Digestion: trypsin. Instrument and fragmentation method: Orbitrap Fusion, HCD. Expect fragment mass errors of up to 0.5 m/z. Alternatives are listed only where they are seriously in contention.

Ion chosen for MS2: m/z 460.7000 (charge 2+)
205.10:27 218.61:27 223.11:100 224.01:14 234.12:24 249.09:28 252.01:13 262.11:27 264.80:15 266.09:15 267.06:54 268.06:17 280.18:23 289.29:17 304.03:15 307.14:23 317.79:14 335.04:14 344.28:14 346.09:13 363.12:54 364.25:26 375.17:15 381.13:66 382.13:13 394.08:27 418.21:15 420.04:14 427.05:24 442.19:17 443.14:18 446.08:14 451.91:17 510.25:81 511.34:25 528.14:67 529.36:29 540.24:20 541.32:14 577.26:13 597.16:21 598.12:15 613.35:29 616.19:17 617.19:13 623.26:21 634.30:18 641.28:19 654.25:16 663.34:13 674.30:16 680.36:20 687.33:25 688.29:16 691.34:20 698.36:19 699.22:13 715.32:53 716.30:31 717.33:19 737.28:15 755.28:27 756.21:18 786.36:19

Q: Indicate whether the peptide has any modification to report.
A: Yes, namely oxidation on M4.

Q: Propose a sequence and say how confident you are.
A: EHNM[+15.9949]LGGF, probability 0.99

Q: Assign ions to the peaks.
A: y2-H2O 205.10, y2 223.11, b2-H2O 249.09, y3-H2O 262.11, b2 267.06, y3 280.18, b3-H2O 363.12, b3 381.13, b3 isotope 382.13, precursor-H2O 2+ 451.91, b4 528.14, y5 540.24, b5-H2O 623.26, b5 641.28, y6 654.25, b6 698.36, b7-H2O 737.28, b7 755.28

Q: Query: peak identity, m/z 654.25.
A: The m/z 654.25 peak is y6, meaning the last 6 residues (NMLGGF), charge 1+.

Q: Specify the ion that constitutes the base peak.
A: m/z 223.11 is y2: the last 2 residues (GF), charge 1+.